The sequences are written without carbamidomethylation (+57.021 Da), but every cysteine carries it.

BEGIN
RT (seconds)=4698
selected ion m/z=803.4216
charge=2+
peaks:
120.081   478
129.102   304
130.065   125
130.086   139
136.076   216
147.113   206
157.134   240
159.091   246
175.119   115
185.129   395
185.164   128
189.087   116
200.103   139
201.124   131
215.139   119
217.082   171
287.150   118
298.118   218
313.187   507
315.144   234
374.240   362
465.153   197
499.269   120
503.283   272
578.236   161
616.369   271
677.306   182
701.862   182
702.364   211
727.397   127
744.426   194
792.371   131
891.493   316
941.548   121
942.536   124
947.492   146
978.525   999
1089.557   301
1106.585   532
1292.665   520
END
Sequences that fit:
  IAQWQSFQLEGGLK selected as M+1	90%
PTMs: none; Molecular formula: C74H113N19O21; Intensity explained: 76%; Bonds covered: 10 of 13; Source protein: Alpha-2-macroglobulin (A2M, P01023); Species: Homo sapiens; Residues whose order the peaks leave open: I1-A2, G11-L13
Peaks accounted for:
imm F 120.081
y1-H2O 129.102
y1-NH3 130.086
y1 147.113
a2 157.134
imm W 159.091
b2 185.129
int AQ 200.103
int QW-CO 287.150
b3 313.187
int QW 315.144
y4 374.240
b4 499.269
y5 503.283
y6 616.369
y12-H2O²⁺ 701.862
y12-H2O²⁺ M+1 702.364
y7-NH3 727.397
y7 744.426
y8 891.493
y9 978.525
y10-NH3 1089.557
y10 1106.585
y11 1292.665

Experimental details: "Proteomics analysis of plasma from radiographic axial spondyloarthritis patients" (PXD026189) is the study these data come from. The analysed material came from Homo sapiens. The proteins had been digested by trypsin. The peptides were measured on Q Exactive HF.